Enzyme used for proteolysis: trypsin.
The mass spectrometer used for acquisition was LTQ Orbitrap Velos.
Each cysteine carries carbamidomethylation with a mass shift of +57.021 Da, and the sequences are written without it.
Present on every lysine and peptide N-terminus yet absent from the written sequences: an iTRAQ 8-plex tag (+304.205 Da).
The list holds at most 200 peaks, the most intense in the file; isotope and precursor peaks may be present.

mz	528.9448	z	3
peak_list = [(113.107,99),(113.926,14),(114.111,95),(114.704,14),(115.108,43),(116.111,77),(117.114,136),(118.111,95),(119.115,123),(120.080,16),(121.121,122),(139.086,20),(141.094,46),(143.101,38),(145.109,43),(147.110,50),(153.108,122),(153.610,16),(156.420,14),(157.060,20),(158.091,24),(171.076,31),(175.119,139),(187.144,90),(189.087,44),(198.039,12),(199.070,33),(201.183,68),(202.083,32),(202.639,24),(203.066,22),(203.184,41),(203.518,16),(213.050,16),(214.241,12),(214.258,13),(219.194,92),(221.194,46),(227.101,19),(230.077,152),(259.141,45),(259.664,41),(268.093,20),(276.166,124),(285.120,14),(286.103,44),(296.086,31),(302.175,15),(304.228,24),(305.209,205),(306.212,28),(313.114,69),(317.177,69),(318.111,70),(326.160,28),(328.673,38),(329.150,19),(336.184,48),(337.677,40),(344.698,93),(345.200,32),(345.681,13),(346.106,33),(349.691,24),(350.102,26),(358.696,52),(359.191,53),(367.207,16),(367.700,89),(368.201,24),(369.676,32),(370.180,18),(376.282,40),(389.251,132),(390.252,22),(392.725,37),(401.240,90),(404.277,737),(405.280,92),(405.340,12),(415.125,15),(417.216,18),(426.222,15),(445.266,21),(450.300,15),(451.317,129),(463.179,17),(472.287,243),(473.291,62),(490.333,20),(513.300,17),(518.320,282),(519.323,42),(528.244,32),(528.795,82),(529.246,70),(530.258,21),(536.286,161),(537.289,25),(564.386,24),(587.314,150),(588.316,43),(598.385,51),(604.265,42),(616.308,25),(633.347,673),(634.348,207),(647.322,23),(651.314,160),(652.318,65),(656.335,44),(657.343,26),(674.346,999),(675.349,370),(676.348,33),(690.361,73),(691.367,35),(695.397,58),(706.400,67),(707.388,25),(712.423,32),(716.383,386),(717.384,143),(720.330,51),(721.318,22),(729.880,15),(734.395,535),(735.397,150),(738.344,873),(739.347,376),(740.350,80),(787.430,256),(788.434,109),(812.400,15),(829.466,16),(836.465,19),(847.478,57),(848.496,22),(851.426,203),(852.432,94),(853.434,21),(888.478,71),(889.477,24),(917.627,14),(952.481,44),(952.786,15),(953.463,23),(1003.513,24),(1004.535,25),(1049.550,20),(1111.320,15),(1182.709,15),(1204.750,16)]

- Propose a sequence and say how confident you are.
  VNDTISDM(+15.99)LTR - firm, 99%

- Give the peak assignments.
  175.119 -> y1 | 276.166 -> y2 | 389.251 -> y3 | 536.286 -> y4 | 651.314 -> y5 | 326.160 -> y5²⁺ | 738.344 -> y6 | 369.676 -> y6²⁺ | 851.426 -> y7 | 426.222 -> y7²⁺ | 952.481 -> y8 | 404.277 -> b1 | 518.320 -> b2 | 633.347 -> b3 | 734.395 -> b4 | 847.478 -> b5 | 1049.550 -> b7 | 158.091 -> y1-NH3 | 259.141 -> y2-NH3 | 472.287 -> y4-CH4SO | 587.314 -> y5-CH4SO | 674.346 -> y6-CH4SO | 720.330 -> y6-H2O | 721.318 -> y6-NH3 | 337.677 -> y6-CH4SO²⁺ | 787.430 -> y7-CH4SO | 417.216 -> y7-H2O²⁺ | 888.478 -> y8-CH4SO | 716.383 -> b4-H2O | 829.466 -> b5-H2O | 376.282 -> a1 | 490.333 -> a2 | 706.400 -> a4 | 202.083 -> ND-CO internal | 203.066 -> SD internal | 230.077 -> ND internal | 350.102 -> SDM(+15.99) internal | 113.107 -> reporter ion | 114.111 -> reporter ion | 115.108 -> reporter ion | 116.111 -> reporter ion | 117.114 -> reporter ion | 118.111 -> reporter ion | 119.115 -> reporter ion | 121.121 -> reporter ion | 370.180 -> y6²⁺ iso1 | 390.252 -> y3 iso1 | 405.280 -> b1 iso1 | 473.291 -> y4-CH4SO iso1 | 519.323 -> b2 iso1 | 537.289 -> y4 iso1 | 588.316 -> y5-CH4SO iso1 | 634.348 -> b3 iso1 | 652.318 -> y5 iso1 | 675.349 -> y6-CH4SO iso1 | 676.348 -> y6-CH4SO iso2 | 717.384 -> b4-H2O iso1 | 735.397 -> b4 iso1 | 739.347 -> y6 iso1 | 740.350 -> y6 iso2 | 788.434 -> y7-CH4SO iso1 | 852.432 -> y7 iso1 | 853.434 -> y7 iso2 | 889.477 -> y8-CH4SO iso1

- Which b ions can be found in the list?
  b1, b2, b3, b4, b5 and b7.

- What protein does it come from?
  Small ribosomal subunit protein uS8c (rps8, A0T0J2), residues 2 to 12.